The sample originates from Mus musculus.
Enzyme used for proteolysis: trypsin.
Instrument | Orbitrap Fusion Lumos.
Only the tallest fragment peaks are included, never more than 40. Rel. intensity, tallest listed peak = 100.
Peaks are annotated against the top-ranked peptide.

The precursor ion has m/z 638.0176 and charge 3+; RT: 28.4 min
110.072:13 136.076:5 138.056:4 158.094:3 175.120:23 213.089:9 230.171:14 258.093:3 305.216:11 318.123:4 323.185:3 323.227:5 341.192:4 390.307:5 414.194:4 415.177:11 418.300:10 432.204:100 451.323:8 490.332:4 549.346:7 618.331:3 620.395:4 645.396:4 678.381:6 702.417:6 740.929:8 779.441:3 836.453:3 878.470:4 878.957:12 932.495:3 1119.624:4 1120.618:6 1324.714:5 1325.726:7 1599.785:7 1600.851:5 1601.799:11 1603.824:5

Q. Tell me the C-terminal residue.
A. R (arginine).

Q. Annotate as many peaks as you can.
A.
y1-NH3 158.09
y1 175.12
internal-DP 213.09
internal-PC[Carbamidomethyl] 258.09
whole tag 305.22
y2-NH3 318.12
a1 390.31
y3-H2O 414.19
y3-NH3 415.18
b1 418.30
y3 432.20
b2 549.35
internal-PK[TMTpro]D 645.40
b3 678.38
internal-GPK[TMTpro]D 702.42
b8²⁺ 740.93
b4 779.44
b5 836.45

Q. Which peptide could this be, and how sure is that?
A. [TMTpro]-LMETGPK[TMTpro]DPC[Carbamidomethyl]R (99%)